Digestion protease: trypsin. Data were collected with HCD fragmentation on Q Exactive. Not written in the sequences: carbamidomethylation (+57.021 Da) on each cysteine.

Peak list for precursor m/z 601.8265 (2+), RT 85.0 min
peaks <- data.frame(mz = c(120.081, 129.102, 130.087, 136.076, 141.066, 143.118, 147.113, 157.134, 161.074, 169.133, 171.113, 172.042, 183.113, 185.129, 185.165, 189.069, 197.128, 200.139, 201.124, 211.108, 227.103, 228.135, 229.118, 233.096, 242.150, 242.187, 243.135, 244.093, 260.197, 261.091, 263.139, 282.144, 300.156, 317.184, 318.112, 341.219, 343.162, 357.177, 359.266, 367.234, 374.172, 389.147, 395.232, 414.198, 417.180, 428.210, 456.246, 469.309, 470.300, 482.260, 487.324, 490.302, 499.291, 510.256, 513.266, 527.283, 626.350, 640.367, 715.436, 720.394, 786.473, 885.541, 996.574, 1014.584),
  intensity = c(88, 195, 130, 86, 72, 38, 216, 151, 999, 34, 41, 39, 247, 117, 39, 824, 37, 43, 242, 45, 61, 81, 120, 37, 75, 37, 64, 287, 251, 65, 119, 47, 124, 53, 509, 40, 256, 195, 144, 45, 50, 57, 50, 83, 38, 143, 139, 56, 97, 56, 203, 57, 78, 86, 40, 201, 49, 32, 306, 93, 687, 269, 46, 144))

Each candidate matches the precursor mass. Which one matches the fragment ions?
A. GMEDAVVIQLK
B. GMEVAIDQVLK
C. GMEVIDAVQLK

(B)
Ion types: b and y; matched: 6 for A, 11 for B and 9 for C.

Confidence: confident, 99%
Ion assignments:
ion	m/z
y1	147.113
y2	260.197
y3	359.266
y4	487.324
y6	715.436
y7	786.473
y8	885.541
y9	1014.584
b2	189.069
b3	318.112
b4	417.180
y1-H2O	129.102
y1-NH3	130.087
y2-H2O	242.187
y4-NH3	470.300
y9-H2O	996.574
a2	161.074
internal-VA-CO	143.118
internal-AI-CO	157.134
internal-VA	171.113
internal-AI	185.129
internal-QV-CO	200.139
internal-EV-CO	201.124
internal-EV-H2O	211.108
internal-QV	228.135
internal-EV	229.118
internal-ME-CO	233.096
internal-DQ	244.093
internal-ME	261.091
internal-EVA-H2O	282.144
internal-EVA	300.156
internal-QVL	341.219
internal-DQV	343.162
internal-IDQ	357.177
internal-IDQV	456.246